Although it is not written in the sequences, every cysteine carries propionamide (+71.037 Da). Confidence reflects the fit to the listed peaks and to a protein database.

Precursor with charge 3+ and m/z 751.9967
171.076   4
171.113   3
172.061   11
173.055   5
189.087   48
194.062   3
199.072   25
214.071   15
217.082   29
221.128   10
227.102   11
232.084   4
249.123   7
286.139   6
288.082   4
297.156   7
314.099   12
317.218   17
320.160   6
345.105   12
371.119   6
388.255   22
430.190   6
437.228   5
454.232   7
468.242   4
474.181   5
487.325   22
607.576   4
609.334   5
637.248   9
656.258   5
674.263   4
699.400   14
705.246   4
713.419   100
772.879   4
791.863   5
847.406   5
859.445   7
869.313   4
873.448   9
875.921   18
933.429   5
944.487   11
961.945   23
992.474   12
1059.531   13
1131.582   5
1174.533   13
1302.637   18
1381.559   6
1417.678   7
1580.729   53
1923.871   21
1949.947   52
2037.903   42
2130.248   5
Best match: DTDGDGIYDKDDACPDVAGLK
Conf.: 99%
Modifications: only the fixed ones; Elemental formula: C93H144N24O39S; Intensity explained: 56%; Precursor neutral mass: 2252.968 Da
Interpreted peaks:
ion	m/z
internal-GI	171.113
internal-DG	173.055
a2	189.087
b2-18	199.072
b2	217.082
internal-DGI	286.139
internal-DGD	288.082
b3-18	314.099
y3	317.218
internal-DGDG	345.105
b4-18	371.119
y4	388.255
y8^2+	437.228
internal-DKDD	474.181
y5	487.325
b7-18	656.258
b7	674.263
y7	699.400
y15^2+	847.406
y8	873.448
y16^2+	875.921
y17^2+	933.429
y9	944.487
y18^2+	961.945
y11	1174.533
y12	1302.637
y13	1417.678
y14	1580.729
y19	2037.903

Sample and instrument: The specimen is from Flavobacterium johnsoniae. The study asks which PorP/SprF-like shuttle proteins recognize Type B C-terminal domains (CTDs) of type IX secretion substrates in Flavobacterium johnsoniae. Strains producing sfGFP fused to various CTDs, or periplasmic sfGFP as a control, were cross-linked and anti-GFP pull-downs were analysed by label-free quantitative proteomics, with three biological replicates each injected three times. Sample details: strain: CJ1827 (streptomycin-resistant derivative of ATCC 17061); material: cell lysate; medium: Casitone Yeast Extract (CYE); extract: anti-GFP co-immunoprecipitation after DSSO cross-linking. Cleavage enzyme: trypsin. What were the spectra measured on? Q Exactive Plus. Note that fragments of known charge are reported as if singly charged.